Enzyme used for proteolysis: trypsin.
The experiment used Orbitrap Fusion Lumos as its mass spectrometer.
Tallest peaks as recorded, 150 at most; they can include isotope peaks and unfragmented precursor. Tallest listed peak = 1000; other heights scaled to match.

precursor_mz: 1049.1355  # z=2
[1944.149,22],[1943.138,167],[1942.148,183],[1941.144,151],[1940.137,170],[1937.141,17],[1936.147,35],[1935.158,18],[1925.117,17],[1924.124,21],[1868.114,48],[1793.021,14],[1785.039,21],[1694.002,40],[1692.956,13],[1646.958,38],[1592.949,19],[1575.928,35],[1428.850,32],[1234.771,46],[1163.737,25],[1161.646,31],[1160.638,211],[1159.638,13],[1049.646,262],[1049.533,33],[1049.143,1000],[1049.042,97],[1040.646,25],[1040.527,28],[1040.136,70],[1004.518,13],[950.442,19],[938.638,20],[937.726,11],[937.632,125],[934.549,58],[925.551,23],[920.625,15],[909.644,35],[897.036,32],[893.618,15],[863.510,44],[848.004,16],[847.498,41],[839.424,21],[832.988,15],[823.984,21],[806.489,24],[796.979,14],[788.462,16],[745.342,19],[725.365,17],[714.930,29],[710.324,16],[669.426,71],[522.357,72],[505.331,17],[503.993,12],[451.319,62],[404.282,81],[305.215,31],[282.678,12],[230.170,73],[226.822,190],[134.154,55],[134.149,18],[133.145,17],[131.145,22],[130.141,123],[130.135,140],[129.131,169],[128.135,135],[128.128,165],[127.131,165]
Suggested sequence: (+304.21)-VTK(+304.21)PEAGHFAK(+304.21)
How sure: confident, 99%
Molecular formula: C78[13C]21H160N18[15N]6O24
Error: +0.0 ppm
Share of listed intensity explained: 70%
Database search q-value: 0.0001
Measured neutral mass: 2096.256 Da
Matched peaks: 127.131 -> tag reporter | 128.128 -> tag reporter | 128.135 -> tag reporter | 129.131 -> tag reporter | 130.135 -> tag reporter | 130.141 -> tag reporter | 131.145 -> tag reporter | 133.145 -> tag reporter | 134.149 -> tag reporter | 134.154 -> tag reporter | 305.215 -> whole tag | 404.282 -> b1 | 451.319 -> y1 | 505.331 -> b2 | 522.357 -> y2 | 669.426 -> y3 | 714.930 -> b8²⁺ | 788.462 -> b9²⁺ | 796.979 -> y9²⁺ | 806.489 -> y4 | 823.984 -> b10²⁺ | 847.498 -> y10²⁺ | 848.004 -> y10²⁺ M+1 | 863.510 -> y5 | 909.644 -> a3 | 934.549 -> y6 | 937.632 -> b3 | 938.638 -> b3 M+1 | 1040.136 -> p-H2O²⁺ | 1040.646 -> p-H2O²⁺ M+1 | 1049.143 -> p²⁺ | 1049.646 -> p²⁺ M+1 | 1160.638 -> y8 | 1161.646 -> y8 M+1 | 1163.737 -> b5 | 1234.771 -> b6 | 1428.850 -> b8 | 1575.928 -> b9 | 1592.949 -> y9 | 1646.958 -> b10 | 1694.002 -> y10